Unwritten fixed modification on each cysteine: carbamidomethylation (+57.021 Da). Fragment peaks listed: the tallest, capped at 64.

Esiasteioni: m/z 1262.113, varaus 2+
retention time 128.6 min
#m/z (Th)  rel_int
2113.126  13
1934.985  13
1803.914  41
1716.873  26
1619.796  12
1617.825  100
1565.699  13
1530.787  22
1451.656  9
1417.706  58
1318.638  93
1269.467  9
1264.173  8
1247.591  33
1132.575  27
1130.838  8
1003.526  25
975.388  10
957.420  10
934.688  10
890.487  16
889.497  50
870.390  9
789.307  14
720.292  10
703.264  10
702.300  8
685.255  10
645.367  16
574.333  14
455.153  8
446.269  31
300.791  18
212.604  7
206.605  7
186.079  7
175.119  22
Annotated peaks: [(175.119, "y1"), (446.269, "y4"), (574.333, "y5"), (645.367, "y6"), (702.300, "b8-H2O"), (703.264, "b8-NH3"), (720.292, "b8"), (789.307, "b9-H2O"), (889.497, "y8"), (1003.526, "y9"), (1132.575, "y10"), (1247.591, "y11"), (1318.638, "y12"), (1417.706, "y13"), (1530.787, "y14"), (1617.825, "y15"), (1716.873, "y16"), (1803.914, "y17"), (1934.985, "y18")]
Match: VSNSGGSMSVSLVADENPFAQSALR
Probability: 99%
From protein: Gelsolin (Gsn, Q68FP1)
Residues whose order the peaks leave open: V1-S7, P18-F19, S22-L24

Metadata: Species: Rattus norvegicus. Recorded for this sample: strain: Sprague-Dawley; material: liver; treatment: none (standard diet alone); dose: 0 mg/kg body weight; medium: standard diet; time: 12 weeks. Enzyme used for proteolysis: trypsin. Instrument: Q Exactive; fragmentation: HCD.